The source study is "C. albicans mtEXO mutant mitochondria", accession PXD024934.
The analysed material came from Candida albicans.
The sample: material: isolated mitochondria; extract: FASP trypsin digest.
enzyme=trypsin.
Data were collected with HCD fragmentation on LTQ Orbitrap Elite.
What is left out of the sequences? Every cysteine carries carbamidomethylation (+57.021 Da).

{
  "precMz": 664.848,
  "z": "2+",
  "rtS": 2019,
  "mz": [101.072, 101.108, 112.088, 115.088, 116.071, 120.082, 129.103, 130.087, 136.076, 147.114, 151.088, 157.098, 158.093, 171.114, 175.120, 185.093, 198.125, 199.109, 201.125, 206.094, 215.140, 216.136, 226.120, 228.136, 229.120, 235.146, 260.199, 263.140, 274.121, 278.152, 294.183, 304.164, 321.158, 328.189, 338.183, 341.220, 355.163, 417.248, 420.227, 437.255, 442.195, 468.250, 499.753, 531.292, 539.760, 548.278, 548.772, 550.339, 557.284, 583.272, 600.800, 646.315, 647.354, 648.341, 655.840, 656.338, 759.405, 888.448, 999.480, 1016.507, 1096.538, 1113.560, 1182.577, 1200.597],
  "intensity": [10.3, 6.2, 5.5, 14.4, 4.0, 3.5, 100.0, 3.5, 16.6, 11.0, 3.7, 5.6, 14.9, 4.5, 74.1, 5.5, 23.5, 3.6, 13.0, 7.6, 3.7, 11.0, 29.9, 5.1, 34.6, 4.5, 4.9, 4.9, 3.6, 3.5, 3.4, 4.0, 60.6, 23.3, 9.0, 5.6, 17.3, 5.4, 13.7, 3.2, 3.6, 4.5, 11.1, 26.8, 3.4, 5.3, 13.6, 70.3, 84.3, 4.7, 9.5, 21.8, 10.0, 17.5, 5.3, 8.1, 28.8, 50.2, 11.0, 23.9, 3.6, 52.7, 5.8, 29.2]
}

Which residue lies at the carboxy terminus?
It is arginine (R).

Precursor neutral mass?
Multiplying (m/z − 1.00728) by 2 gives a neutral mass of 1327.681 Da.

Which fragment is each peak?
m/z 175.120: y1 +R
m/z 304.164: y2 +E
m/z 417.248: y3 +L
m/z 531.292: y4 +N
m/z 646.315: y5 +D
m/z 759.405: y6 +I
m/z 888.448: y7 +E
m/z 1016.507: y8 +Q
m/z 1113.560: y9 +P
m/z 557.284: y9++
m/z 1200.597: y10 +S
m/z 600.800: y10++
m/z 216.136: b2 +KS
m/z 158.093: y1-NH3
m/z 999.480: y8-NH3
m/z 499.753: y8-H2O++
m/z 1096.538: y9-NH3
m/z 548.278: y9-H2O++
m/z 548.772: y9-NH3++
m/z 1182.577: y10-H2O
m/z 198.125: b2-H2O
m/z 199.109: b2-NH3
m/z 101.108: a1
m/z 655.840: precursor-H2O++
m/z 656.338: precursor-NH3++
m/z 157.098: int. SP-CO
m/z 185.093: int. SP
m/z 201.125: int. ID-CO
m/z 226.120: int. PQ
m/z 228.136: int. NL
m/z 229.120: int. ID
m/z 355.163: int. PQE
m/z 442.195: int. SPQE
m/z 468.250: int. PQEI
m/z 583.272: int. PQEID
m/z 101.072: Imm-Q
m/z 112.088: Imm-R-NH3

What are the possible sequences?
1. KSPQEIDNLER (prob. 99%)

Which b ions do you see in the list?
b2.

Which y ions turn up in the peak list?
y1, y2, y3, y4, y5, y6, y7, y8, y9 and y10.

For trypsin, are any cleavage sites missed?
Yes: after K1 (1 in all).